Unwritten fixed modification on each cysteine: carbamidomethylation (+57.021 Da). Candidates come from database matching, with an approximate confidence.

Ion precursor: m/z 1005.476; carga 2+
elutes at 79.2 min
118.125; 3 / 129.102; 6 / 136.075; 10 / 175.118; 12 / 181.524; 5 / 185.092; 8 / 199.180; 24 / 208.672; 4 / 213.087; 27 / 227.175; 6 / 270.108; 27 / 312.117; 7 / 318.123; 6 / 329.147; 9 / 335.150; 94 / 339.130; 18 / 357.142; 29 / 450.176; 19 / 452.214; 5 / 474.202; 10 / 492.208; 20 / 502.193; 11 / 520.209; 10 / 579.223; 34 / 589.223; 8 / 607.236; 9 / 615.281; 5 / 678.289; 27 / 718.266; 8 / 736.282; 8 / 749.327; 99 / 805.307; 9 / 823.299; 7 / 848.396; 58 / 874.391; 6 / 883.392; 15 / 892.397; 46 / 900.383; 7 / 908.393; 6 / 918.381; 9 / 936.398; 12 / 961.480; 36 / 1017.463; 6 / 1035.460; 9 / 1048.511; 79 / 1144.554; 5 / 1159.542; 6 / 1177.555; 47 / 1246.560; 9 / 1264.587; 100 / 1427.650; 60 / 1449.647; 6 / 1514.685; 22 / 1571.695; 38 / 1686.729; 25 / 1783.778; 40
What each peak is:
  175.118 y1 +R
  335.150 y2 +C
  450.176 y3 +D
  579.223 y4 +E
  678.289 y5 +V
  749.327 y6 +A
  848.396 y7 +V
  961.480 y8 +L
  1048.511 y9 +S
  1177.555 y10 +E
  1264.587 y11 +S
  1427.650 y12 +Y
  1514.685 y13 +S
  1571.695 y14 +G
  1686.729 y15 +D
  1783.778 y16 +P
  892.397 y16++
  227.175 b2 +LL
  318.123 y2-NH3
  1159.542 y10-H2O
  883.392 y16-H2O++
  1144.554 b11-H2O
  199.180 a2
  185.092 PD-CO internal
  213.087 PD internal
  270.108 PDG internal
  357.142 PDGS internal
  607.236 PDGSYS internal
  136.075 imm. Y
What it could be:
1. LLPDGSYSESLVAVEDCR (0.99)
Mods: only the fixed ones
Matched intensity: 82%
Cleavages seen: 16 of 17
Protein's organism: Toxoplasma gondii
Order not shown by the fragments: none

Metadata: This sample is of Toxoplasma gondii ME49 origin. Recorded for this sample: strain: ME49; extract: in-gel tryptic digest. Proteins were digested with trypsin. The instrument was Orbitrap Eclipse.